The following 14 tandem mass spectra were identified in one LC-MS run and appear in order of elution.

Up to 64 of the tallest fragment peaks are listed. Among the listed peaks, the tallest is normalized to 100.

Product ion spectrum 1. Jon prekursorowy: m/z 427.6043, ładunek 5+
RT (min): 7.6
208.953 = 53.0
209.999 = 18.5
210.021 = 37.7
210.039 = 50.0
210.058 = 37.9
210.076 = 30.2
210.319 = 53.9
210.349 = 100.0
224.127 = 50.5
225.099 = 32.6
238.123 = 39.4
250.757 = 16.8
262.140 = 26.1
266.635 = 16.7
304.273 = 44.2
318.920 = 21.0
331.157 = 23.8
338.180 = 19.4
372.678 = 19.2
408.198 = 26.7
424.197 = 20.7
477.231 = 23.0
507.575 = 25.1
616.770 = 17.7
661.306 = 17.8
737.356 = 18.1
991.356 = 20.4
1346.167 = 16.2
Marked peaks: 262.140 y2 +DK | 477.231 y4 +SQ | 737.356 y13++ | 225.099 b2 +HS | 338.180 b3 +I | 238.123 b4++ +H | 266.635 b5++ +G | 661.306 b6 +E | 331.157 b6++ | 507.575 b14+++ | 372.678 b7-H2O++ | 408.198 b8-H2O++ | 424.197 precursor-NH3^5
Proposed peptide: HSIHGETASTIRDDHSQDK, strong, 90%

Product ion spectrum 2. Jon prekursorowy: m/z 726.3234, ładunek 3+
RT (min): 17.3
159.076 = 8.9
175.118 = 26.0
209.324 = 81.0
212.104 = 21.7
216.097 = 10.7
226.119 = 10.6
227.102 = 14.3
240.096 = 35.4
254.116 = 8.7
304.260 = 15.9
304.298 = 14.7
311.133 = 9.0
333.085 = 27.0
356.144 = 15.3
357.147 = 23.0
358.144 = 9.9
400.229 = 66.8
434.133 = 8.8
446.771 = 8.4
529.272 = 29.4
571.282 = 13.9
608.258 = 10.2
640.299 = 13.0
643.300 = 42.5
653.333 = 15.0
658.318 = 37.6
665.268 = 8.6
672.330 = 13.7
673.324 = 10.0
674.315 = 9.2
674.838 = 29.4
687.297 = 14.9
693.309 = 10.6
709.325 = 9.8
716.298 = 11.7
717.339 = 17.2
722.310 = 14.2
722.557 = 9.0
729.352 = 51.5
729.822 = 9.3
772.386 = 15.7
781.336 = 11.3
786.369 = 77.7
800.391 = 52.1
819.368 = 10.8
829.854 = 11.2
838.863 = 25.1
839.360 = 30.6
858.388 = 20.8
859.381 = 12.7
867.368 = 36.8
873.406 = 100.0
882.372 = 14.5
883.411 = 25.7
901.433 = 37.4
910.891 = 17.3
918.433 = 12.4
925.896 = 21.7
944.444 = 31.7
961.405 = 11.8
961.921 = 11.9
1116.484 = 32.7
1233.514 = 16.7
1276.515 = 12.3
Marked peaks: 175.118 y1 +R | 400.229 y3 +PQ | 529.272 y4 +E | 658.318 y5 +E | 786.369 y7 +GA | 873.406 y8 +S | 944.444 y9 +A | 1116.484 y11 +GD | 1276.515 y12 +C[+57.0215] | 961.405 y19++ | 571.282 b5 | 672.330 b6 +T | 729.352 b7 +G | 800.391 b8 +A | 901.433 b9 +T | 1233.514 b12 +C[+57.0215]GD | 640.299 y5-H2O | 883.411 b9-H2O | 608.258 b12-H2O++ | 687.297 b14-H2O++ | 716.298 b15-NH3++ | 159.076 int(TG) | 216.097 int(ASG) | 226.119 int(PQ) | 227.102 int(EP) | 333.085 int(C[+57.0215]GD) | 356.144 int(EEP) | 434.133 int(TC[+57.0215]GD)
Proposed peptide: VRGEETGATC[+57.0215]GDASGAEEPQR, very strong, 99%

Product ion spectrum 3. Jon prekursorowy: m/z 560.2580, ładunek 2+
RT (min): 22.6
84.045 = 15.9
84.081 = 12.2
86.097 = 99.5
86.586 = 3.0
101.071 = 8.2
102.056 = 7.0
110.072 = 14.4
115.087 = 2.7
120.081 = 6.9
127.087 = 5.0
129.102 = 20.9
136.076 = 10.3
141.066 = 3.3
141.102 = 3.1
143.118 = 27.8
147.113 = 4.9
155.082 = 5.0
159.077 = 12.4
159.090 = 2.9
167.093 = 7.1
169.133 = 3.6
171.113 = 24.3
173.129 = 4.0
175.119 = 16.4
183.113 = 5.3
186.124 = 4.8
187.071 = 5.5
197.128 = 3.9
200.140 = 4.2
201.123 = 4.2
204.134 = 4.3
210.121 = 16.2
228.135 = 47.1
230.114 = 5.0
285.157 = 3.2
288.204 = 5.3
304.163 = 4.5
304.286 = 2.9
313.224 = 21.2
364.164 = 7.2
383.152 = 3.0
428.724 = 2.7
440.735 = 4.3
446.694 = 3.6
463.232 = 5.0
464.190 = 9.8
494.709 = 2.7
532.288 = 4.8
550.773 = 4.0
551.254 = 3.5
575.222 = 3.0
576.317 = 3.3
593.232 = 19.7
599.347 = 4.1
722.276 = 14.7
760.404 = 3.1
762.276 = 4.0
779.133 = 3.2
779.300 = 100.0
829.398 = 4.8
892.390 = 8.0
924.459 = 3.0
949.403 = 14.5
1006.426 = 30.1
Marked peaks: 175.119 y1 +R | 304.163 y2 +E | 464.190 y3 +C[+57.0215] | 593.232 y4 +E | 722.276 y5 +E | 779.300 y6 +G | 892.390 y7 +L | 446.694 y7++ | 949.403 y8 +G | 1006.426 y9 +G | 171.113 b2 +LG | 228.135 b3 +G | 575.222 y4-H2O | 762.276 y6-NH3 | 494.709 y9-H2O++ | 210.121 b3-H2O | 143.118 a2 | 200.140 a3 | 551.254 precursor-H2O++ | 159.077 int(GE-CO) | 187.071 int(GE) | 285.157 int(GGLG) | 84.045 immonium E-H2O | 86.097 immonium L/I | 102.056 immonium E
Proposed peptide: LGGLGEEC[+57.0215]ER, very strong, 99%

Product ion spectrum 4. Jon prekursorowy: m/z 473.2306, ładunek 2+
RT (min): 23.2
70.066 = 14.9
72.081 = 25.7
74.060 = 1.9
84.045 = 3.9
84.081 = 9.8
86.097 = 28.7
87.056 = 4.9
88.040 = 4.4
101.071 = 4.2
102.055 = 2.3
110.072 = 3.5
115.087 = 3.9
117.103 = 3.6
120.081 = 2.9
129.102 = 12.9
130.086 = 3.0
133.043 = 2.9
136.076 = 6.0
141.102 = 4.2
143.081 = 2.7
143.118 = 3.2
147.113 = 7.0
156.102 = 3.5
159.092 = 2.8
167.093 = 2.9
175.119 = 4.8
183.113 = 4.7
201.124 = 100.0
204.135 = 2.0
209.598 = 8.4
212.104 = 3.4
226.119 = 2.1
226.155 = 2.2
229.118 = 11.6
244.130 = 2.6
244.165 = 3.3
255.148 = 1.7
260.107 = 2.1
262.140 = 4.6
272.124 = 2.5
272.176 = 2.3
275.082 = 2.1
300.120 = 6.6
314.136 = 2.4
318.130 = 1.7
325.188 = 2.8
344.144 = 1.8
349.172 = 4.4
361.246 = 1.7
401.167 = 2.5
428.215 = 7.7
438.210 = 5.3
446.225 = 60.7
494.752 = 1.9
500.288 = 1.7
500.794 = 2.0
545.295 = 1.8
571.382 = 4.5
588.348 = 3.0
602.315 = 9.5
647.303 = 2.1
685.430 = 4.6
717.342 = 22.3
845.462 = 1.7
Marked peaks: 147.113 y1 +K | 262.140 y2 +D | 349.172 y3 +S | 446.225 y4 +P | 545.295 y5 +V | 602.315 y6 +G | 717.342 y7 +D | 229.118 b2 +DI | 344.144 b3 +D | 401.167 b4 +G | 129.102 y1-H2O | 130.086 y1-NH3 | 244.130 y2-H2O | 428.215 y4-H2O | 88.040 a1 | 201.124 a2 | 272.124 int(DGV) | 300.120 int(PSD) | 70.066 immonium P | 72.081 immonium V | 84.081 immonium K-NH3 | 86.097 immonium L/I
Proposed peptide: DIDGVPSDK, very strong, 99%

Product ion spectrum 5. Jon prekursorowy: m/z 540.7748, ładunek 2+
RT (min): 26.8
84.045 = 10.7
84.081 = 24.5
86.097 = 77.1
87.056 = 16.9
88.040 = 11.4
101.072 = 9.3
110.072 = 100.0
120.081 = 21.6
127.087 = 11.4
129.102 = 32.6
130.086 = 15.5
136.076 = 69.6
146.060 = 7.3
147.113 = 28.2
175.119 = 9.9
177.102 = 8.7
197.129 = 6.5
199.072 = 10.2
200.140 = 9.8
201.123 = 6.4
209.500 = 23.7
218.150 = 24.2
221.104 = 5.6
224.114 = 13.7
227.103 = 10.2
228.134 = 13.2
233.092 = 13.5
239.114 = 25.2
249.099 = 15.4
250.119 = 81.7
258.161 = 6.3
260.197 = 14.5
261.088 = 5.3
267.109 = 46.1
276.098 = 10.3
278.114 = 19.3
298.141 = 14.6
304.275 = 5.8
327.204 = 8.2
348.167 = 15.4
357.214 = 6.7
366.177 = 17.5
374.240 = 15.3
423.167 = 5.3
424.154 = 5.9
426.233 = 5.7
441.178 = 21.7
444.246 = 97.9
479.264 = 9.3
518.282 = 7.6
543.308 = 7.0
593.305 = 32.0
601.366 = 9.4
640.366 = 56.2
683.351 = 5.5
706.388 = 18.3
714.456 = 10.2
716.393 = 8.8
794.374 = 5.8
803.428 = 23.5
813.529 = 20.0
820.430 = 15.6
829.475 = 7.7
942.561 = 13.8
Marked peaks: 147.113 y1 +K | 218.150 y2 +A | 444.246 y4 +PE | 640.366 y6 +PV | 803.428 y7 +Y | 278.114 b2 +NY | 441.178 b3 +Y | 129.102 y1-H2O | 130.086 y1-NH3 | 200.140 y2-H2O | 201.123 y2-NH3 | 426.233 y4-H2O | 261.088 b2-NH3 | 423.167 b3-H2O | 424.154 b3-NH3 | 87.056 a1 | 250.119 a2 | 298.141 int(PEA) | 84.045 immonium E-H2O | 84.081 immonium K-NH3 | 136.076 immonium Y
Proposed peptide: NYYPVPEAK, very strong, 99%

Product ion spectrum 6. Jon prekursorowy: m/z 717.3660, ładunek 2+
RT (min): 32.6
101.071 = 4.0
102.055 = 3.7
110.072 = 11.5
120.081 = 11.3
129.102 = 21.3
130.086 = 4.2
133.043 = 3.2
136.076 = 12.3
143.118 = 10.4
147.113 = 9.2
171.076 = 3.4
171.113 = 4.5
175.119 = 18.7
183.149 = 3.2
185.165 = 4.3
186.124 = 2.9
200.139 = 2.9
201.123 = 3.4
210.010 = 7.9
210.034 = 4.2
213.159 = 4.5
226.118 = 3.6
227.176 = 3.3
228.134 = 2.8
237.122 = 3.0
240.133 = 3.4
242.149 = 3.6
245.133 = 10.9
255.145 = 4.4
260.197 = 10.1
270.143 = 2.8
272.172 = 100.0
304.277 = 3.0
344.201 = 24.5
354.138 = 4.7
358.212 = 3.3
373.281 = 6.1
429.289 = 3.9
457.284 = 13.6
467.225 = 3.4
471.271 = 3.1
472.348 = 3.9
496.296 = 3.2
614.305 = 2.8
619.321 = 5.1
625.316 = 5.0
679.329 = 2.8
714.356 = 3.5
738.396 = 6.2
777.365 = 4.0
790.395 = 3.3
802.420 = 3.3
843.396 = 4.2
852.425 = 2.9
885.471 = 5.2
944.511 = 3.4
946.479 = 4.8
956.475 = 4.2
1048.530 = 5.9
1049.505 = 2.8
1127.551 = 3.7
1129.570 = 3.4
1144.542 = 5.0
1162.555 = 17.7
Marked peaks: 175.119 y1 +R | 272.172 y2 +P | 738.396 y6 | 1048.530 y8 +YF | 171.113 b2 +GL | 228.134 b3 +G | 946.479 b9 | 1162.555 b11 +TD | 255.145 y2-NH3 | 1144.542 b11-H2O | 143.118 a2 | 200.139 a3 | 467.225 int(LHTD) | 110.072 immonium H | 120.081 immonium F | 136.076 immonium Y
Proposed peptide: GLGSAYFLHTDPR, very strong, 99%

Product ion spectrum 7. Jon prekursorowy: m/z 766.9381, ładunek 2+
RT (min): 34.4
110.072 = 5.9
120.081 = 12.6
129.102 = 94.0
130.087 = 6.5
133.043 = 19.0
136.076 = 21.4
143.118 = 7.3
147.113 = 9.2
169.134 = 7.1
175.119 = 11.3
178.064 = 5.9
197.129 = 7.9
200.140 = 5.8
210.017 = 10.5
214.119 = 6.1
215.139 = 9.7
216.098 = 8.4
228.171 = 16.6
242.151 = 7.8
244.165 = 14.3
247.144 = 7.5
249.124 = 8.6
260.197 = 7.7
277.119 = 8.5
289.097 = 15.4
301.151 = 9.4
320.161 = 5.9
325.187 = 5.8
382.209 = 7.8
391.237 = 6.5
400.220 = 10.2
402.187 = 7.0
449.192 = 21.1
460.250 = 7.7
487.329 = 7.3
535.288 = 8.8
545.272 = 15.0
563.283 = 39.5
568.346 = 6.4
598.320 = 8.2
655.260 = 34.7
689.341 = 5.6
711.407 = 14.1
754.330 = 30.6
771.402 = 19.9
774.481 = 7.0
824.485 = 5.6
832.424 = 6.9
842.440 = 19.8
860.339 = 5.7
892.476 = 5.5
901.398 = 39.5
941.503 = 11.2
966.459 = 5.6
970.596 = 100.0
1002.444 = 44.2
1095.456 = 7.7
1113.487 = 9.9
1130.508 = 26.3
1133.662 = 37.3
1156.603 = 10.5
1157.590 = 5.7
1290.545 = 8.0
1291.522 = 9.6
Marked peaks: 147.113 y1 +K | 260.197 y2 +I | 487.329 y4 +NI | 774.481 y7 +SSI | 970.596 y9 +PV | 1133.662 y10 +Y | 400.220 b4 | 563.283 b5 +Y | 129.102 y1-H2O | 130.087 y1-NH3 | 382.209 b4-H2O | 545.272 b5-H2O | 535.288 a5 | 391.237 int(VKY) | 598.320 int(PVSSIN) | 136.076 immonium Y
Proposed peptide: GDVKYPVSSINIIK, strong, 90%

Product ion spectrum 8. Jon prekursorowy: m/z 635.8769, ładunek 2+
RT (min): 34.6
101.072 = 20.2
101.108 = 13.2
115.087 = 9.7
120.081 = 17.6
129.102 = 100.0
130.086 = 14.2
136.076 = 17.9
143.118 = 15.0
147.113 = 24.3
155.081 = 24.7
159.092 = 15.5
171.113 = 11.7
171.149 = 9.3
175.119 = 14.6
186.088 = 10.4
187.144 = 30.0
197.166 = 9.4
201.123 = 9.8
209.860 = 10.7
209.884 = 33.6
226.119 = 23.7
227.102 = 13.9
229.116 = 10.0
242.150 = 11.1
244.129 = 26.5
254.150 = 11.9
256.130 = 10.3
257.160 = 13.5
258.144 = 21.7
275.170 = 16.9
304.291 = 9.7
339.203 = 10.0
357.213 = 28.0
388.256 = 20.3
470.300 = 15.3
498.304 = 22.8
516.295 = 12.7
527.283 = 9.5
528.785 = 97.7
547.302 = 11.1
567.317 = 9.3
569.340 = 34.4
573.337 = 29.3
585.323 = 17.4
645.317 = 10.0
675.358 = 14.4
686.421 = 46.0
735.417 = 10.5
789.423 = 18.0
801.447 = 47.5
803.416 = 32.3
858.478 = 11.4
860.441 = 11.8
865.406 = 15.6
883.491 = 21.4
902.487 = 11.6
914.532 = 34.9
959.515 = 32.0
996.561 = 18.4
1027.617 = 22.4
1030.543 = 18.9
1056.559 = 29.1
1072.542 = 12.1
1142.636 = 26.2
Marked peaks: 147.113 y1 +K | 275.170 y2 +Q | 388.256 y3 +L | 573.337 y5 +GQ | 686.421 y6 +L | 801.447 y7 +D | 914.532 y8 +L | 1027.617 y9 +I | 1142.636 y10 +D | 244.129 b2 +KD | 357.213 b3 +I | 470.300 b4 +L | 585.323 b5 +D | 883.491 b8 +LGQ | 129.102 y1-H2O | 130.086 y1-NH3 | 257.160 y2-H2O | 258.144 y2-NH3 | 498.304 y4-H2O | 226.119 b2-H2O | 227.102 b2-NH3 | 339.203 b3-H2O | 567.317 b5-H2O | 101.108 a1 | 101.072 immonium Q
Proposed peptide: KDILDLGQLQK, very strong, 99%
Probable co-eluting peptide: TLPGVQQLC[+57.0215]VR, 2+, precursor 635.85. Ions: 175.119 y1 | 547.302 y4 | 675.358 y5 | 803.416 y6 | 902.487 y7 | 959.515 y8 | 1056.559 y9

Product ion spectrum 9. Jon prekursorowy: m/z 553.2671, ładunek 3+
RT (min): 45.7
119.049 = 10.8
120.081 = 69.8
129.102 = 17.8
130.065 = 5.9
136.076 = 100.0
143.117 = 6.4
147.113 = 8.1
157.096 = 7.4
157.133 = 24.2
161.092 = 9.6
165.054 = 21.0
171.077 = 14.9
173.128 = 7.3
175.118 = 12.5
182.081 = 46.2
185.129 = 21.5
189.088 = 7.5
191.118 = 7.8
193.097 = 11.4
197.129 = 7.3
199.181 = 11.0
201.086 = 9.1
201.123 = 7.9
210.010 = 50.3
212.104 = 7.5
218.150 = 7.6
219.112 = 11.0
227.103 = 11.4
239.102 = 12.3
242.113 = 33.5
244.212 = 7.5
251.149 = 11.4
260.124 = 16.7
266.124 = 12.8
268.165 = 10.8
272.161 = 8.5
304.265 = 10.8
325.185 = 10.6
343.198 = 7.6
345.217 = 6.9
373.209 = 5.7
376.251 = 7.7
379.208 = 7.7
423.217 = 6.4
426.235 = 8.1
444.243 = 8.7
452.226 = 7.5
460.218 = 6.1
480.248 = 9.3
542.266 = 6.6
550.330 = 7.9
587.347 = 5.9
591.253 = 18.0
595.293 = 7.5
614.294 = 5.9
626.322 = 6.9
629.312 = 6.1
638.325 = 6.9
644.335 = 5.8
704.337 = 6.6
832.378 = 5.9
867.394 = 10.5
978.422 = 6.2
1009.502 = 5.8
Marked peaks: 182.081 y1 +Y | 239.102 y2 +G | 591.253 y5 +HQS | 704.337 y6 +L | 867.394 y7 +Y | 189.088 b2 +TS | 260.124 b3 +A | 373.209 b4 +L | 444.243 b5 +A | 978.422 y8-H2O | 171.077 b2-H2O | 242.113 b3-H2O | 426.235 b5-H2O | 644.335 b7-H2O | 161.092 a2 | 157.133 int(AL-CO) | 185.129 int(AL) | 191.118 int(AF-CO) | 201.086 int(AE) | 219.112 int(AF) | 251.149 int(LH) | 266.124 int(HQ) | 272.161 int(SAL) | 343.198 int(SALA) | 379.208 int(LHQ) | 120.081 immonium F | 136.076 immonium Y
Proposed peptide: TSALAFAEYLHQSGY, very strong, 99%

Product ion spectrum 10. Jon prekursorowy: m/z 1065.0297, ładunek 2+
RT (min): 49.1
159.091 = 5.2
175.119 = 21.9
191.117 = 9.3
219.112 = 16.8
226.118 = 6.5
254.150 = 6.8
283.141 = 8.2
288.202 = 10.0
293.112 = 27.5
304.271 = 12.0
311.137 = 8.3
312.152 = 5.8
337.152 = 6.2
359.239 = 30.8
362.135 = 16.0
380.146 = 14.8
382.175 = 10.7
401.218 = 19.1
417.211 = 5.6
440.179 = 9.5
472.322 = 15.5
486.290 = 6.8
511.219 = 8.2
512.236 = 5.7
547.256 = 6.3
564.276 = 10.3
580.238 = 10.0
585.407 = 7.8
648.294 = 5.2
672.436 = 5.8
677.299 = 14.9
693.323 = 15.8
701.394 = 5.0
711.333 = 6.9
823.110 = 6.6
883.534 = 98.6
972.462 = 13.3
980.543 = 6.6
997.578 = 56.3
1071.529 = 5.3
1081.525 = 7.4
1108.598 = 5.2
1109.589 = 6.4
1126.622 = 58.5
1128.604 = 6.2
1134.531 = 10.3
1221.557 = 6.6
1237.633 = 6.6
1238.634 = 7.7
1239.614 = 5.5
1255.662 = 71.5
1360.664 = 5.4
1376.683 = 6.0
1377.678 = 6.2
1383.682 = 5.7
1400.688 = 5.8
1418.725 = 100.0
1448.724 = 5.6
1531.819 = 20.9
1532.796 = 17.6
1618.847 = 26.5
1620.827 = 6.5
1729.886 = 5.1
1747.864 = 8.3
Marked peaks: 175.119 y1 +R | 288.202 y2 +L | 359.239 y3 +A | 472.322 y4 +I | 585.407 y5 +L | 672.436 y6 +S | 883.534 y8 +PN | 997.578 y9 +N | 1126.622 y10 +E | 1255.662 y11 +E | 1418.725 y12 +Y | 1531.819 y13 +L | 1618.847 y14 +S | 219.112 b2 +AF | 382.175 b3 +Y | 511.219 b4 +E | 711.333 b6 +SL | 980.543 y9-NH3 | 1109.589 y10-NH3 | 1238.634 y11-NH3 | 1729.886 y15-H2O | 580.238 b5-H2O | 693.323 b6-H2O | 191.117 a2 | 283.141 int(FY-CO) | 293.112 int(YE) | 311.137 int(FY) | 362.135 int(YES-H2O) | 380.146 int(YES) | 440.179 int(FYE)
Proposed peptide: AFYESLYEENPNSLIALR, very strong, 99%

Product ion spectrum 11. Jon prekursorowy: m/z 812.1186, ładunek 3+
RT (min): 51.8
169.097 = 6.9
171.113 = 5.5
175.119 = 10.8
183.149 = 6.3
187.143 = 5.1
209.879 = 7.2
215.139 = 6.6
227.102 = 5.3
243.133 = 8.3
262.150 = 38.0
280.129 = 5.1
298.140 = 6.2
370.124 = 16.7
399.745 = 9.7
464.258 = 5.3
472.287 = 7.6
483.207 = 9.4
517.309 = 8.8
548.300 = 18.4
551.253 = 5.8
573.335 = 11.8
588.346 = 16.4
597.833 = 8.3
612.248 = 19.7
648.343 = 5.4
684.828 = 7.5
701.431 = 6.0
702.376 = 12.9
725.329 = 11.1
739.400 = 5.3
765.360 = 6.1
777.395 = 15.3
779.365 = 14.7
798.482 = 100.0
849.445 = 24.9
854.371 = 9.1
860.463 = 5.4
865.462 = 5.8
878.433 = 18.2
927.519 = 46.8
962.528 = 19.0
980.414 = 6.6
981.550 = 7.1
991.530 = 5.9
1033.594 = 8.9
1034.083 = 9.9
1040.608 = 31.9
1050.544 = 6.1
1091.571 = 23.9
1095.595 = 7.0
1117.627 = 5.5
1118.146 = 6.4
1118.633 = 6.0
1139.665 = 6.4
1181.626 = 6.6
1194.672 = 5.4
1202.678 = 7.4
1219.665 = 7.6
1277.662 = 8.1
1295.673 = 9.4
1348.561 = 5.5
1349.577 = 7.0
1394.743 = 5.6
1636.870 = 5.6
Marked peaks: 175.119 y1 +R | 517.309 y5 | 588.346 y6 +A | 701.431 y7 +L | 798.482 y8 +P | 399.745 y8++ | 927.519 y9 +E | 1040.608 y10 +L | 1033.594 y19++ | 1117.627 y21++ +PA | 298.140 b3 +EAP | 1181.626 b11 | 1295.673 b12 +N | 648.343 b12++ | 1394.743 b13 +V | 1636.870 b15 +LE | 280.129 b3-H2O | 865.462 b8-NH3 | 1050.544 b10-H2O | 1277.662 b12-H2O | 169.097 int(AP) | 171.113 int(GL) | 215.139 int(LE-CO) | 227.102 int(EP) | 243.133 int(LE)
Proposed peptide: EAPAPLRFEGLNVLEPLAATGLR, very strong, 99%

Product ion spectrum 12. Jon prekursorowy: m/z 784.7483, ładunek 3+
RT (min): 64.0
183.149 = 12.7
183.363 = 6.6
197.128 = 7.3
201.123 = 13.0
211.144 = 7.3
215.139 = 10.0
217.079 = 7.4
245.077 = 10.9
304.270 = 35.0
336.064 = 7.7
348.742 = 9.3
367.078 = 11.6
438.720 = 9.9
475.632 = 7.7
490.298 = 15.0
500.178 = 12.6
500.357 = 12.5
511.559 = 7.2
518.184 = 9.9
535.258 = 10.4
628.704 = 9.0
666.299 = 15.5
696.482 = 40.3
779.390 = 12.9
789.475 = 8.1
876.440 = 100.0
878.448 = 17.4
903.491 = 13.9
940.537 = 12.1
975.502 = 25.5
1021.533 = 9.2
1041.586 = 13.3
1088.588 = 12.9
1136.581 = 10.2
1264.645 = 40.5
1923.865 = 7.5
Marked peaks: 535.258 y4 | 666.299 y5 +M | 779.390 y6 +L | 876.440 y7 +P | 438.720 y7++ | 975.502 y8 +V | 1088.588 y9 +I | 1264.645 b11 | 903.491 b8-H2O | 215.139 a2 | 183.149 int(PL-CO) | 197.128 int(VP) | 201.123 int(SL) | 211.144 int(PL) | 217.079 int(ES) | 245.077 int(DE)
Proposed peptide: ELVHLESLVDEIVPLMSSWR, strong, 90%

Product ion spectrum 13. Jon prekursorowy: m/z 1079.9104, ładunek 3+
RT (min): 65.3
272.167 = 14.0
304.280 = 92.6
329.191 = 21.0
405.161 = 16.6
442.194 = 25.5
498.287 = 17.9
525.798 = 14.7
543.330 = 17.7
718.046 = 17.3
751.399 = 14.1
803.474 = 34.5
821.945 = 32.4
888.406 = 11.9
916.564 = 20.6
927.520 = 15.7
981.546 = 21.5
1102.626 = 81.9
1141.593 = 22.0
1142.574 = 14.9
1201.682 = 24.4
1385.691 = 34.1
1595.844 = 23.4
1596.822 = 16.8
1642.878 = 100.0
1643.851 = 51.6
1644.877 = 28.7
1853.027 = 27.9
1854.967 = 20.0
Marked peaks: 272.167 y2 +PR | 329.191 y3 +G | 543.330 y5 +TL | 803.474 y7 +FL | 916.564 y8 +L | 1102.626 y10 +GE | 1201.682 y11 +V | 1642.878 y15 | 821.945 y15++ | 1853.027 y17 +PL | 498.287 b5 | 981.546 b10 | 1141.593 b11 +C[+57.0215] | 1385.691 b13 +PF | 1595.844 b15 +PL | 751.399 b8-H2O | 442.194 int(PSEQ)
Proposed peptide: LPSSLPSSLVC[+57.0215]PFPLPSEQVGELFLTLGPR, strong, 90%

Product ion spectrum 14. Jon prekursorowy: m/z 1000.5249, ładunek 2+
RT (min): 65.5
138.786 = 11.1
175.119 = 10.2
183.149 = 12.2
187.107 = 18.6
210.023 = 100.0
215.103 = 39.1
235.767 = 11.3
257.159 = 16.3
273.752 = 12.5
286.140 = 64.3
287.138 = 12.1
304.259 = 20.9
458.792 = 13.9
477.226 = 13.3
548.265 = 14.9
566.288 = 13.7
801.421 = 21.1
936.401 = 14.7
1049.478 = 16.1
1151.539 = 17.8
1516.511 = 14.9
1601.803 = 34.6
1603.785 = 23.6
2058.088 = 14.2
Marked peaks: 477.226 y5 | 548.265 y6 +A | 936.401 y9 +C[+57.0215]DL | 1049.478 y10 +L | 1601.803 y15 | 801.421 y15++ | 215.103 b2 +DV | 286.140 b3 +A | 187.107 a2
Proposed peptide: DVALPLLQTLC[+57.0215]DLAADSGK, strong, 90%

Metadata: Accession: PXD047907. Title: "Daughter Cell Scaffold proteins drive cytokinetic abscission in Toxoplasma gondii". The sample originates from Toxoplasma gondii GT1. The protein sample was treated with trypsin for digestion. The instrument used was Q Exactive.